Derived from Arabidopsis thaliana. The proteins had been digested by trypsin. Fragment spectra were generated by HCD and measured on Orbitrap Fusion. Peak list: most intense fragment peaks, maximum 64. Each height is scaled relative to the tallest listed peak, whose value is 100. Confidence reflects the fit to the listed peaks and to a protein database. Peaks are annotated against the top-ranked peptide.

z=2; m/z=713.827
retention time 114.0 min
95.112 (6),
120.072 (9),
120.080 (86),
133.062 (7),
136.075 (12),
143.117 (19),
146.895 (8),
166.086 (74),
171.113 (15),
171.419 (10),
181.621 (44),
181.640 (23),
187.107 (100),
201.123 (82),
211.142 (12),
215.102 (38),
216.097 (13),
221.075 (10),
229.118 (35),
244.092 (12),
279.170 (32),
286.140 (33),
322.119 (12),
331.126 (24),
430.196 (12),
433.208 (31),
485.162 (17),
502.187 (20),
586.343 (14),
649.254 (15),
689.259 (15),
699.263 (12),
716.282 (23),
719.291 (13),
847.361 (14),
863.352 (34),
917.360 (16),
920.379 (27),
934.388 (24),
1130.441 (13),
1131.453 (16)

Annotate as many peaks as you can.
120.080 (imm. F) | 143.117 (internal GL-CO) | 166.086 (y1) | 171.113 (internal GL) | 187.107 (a2) | 201.123 (internal LD-CO) | 215.102 (b2) | 216.097 (internal SQ) | 229.118 (internal LD) | 244.092 (internal QD) | 279.170 (y2) | 286.140 (internal GLD) | 331.126 (internal SQD) | 430.196 (b4) | 433.208 (internal FGLD) | 699.263 (b7-NH3) | 716.282 (b7) | 863.352 (b8) | 920.379 (b9) | 1131.453 (b11-NH3)

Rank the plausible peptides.
DVSQDGNFGLDIF
Reliability: 99%

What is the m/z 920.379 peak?
Ion: b9. m/z: 920.379. Corresponds to the first 9 residues (DVSQDGNFG), charge 1+.